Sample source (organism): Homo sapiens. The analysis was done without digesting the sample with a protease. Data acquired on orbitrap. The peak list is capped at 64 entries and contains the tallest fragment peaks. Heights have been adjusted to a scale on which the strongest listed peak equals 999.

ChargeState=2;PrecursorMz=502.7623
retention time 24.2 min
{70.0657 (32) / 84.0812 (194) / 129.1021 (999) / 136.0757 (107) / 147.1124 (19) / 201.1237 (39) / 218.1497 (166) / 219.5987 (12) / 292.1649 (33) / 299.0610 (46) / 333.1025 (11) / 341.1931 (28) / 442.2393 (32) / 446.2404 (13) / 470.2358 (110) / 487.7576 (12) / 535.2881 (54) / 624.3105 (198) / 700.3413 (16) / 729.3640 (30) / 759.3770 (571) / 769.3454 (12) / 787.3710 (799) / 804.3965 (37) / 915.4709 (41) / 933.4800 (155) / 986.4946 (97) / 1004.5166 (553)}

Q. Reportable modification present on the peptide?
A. No modifications to list.

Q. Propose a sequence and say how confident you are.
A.
#1 SPREPGYKA, probability 0.99

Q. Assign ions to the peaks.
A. 787.3710 [b7]; 759.3770 [a7]; 1004.5166 [p]; 624.3105 [b6]; 84.0812 [Imm-K-NH3]; 218.1497 [y2]; 470.2358 [b4]; 136.0757 [Imm-Y]; 535.2881 [y5]; 915.4709 [b8]; 201.1237 [y2-NH3]; 70.0657 [Imm-P]; 442.2393 [a4]; 341.1931 [b3]; 700.3413 [internal-PREPGY]; 446.2404 [internal-PGYK]

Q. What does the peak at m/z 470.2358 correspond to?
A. It is b4 at m/z 470.2358: the first 4 residues (SPRE), charge 1+.

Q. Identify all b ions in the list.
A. b3, b4, b6, b7 and b8.